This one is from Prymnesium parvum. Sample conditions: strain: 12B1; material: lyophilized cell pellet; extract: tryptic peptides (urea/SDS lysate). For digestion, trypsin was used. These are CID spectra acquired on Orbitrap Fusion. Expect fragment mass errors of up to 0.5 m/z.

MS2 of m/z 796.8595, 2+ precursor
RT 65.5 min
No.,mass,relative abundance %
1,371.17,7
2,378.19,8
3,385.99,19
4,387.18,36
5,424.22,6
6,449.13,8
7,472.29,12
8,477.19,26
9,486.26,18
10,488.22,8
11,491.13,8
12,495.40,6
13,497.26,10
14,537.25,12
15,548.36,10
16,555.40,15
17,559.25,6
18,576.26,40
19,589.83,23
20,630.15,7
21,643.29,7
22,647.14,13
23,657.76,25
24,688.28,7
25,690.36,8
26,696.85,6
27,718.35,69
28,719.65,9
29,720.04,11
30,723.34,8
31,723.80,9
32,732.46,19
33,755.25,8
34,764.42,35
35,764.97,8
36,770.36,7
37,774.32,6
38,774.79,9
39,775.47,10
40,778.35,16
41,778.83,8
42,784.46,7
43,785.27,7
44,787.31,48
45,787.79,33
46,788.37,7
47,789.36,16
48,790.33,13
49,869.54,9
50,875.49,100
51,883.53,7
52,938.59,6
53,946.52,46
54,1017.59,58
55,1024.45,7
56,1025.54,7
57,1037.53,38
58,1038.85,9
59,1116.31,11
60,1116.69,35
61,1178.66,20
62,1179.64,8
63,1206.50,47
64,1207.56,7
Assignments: b3 = 378.19 | y3 = 387.18 | a4 = 449.13 | b4 = 477.19 | y4 = 486.26 | a5 = 548.36 | b5 = 576.26 | y12²⁺ = 688.28 | a7 = 690.36 | b7 = 718.35 | y6 = 778.35 | precursor-H2O²⁺ = 787.79 | y7 = 875.49 | y8 = 946.52 | y9 = 1017.59 | y10 = 1116.69 | b11 = 1206.50 | b11 iso1 = 1207.56
Peptide candidates: {"C[+57.0215]GC[+57.0215]VVAAPEYVPDR": "very strong, 99%"}
Modified residues: carbamidomethylation on C1 and carbamidomethylation on C3
Molecular formula: C67H105N19O22S2
Calculated monoisotopic mass: 1591.7123 Da
Precursor error: -4.9 ppm
Bonds covered: 9 of 13
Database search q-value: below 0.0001
Source protein: Rab GDP dissociation inhibitor (AB1Y20_003888, A0AB34J913)
Position in protein: 329-342
Neutral mass: 1591.704 Da